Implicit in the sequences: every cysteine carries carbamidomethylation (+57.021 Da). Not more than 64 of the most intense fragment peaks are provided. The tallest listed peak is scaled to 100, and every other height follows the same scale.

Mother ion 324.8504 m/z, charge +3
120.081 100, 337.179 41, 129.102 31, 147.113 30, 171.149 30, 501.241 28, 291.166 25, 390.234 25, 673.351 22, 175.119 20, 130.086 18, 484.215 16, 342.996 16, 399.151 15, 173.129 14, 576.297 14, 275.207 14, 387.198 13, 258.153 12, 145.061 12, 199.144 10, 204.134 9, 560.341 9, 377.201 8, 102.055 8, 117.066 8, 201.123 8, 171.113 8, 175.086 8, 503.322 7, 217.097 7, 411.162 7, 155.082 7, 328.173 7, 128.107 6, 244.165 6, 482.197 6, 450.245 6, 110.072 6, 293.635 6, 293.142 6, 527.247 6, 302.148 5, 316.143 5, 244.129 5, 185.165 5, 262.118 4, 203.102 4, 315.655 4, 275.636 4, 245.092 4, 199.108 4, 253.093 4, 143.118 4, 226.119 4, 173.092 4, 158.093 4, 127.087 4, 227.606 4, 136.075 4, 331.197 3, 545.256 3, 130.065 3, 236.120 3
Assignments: 147.113 [y1 +K] | 275.207 [y2 +K] | 390.234 [y3 +D] | 576.297 [y5 +GE] | 673.351 [y6 +P] | 337.179 [y6²⁺] | 199.144 [b2 +VV] | 129.102 [y1-H2O] | 130.086 [y1-NH3] | 328.173 [y6-H2O²⁺] | 171.149 [a2] | 399.151 [internal-PGED] | 527.247 [internal-PGEDK] | 102.055 [imm(E)]
Rank 1: VVTPGEDKK, 0.99
Mods: none; Error: +0.6 ppm; Explained intensity: 36%; Bonds covered: 6 of 8; Measured neutral mass: 971.529 Da

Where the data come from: Sample from Marchantia polymorpha. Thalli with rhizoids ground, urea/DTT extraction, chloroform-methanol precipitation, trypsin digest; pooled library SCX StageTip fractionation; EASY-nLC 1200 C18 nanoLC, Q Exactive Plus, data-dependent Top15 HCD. Conditions of this sample: run type: fraction series; material: thallus with rhizoids; pooled conditions: Tak-1, Tak-2, Mpfer-1, Mpmri-1; extract: strong cation exchange fractionation; fraction: SCX fraction 6. The protease used was trypsin. The measurements used Q Exactive Plus as the mass spectrometer and HCD for fragmentation.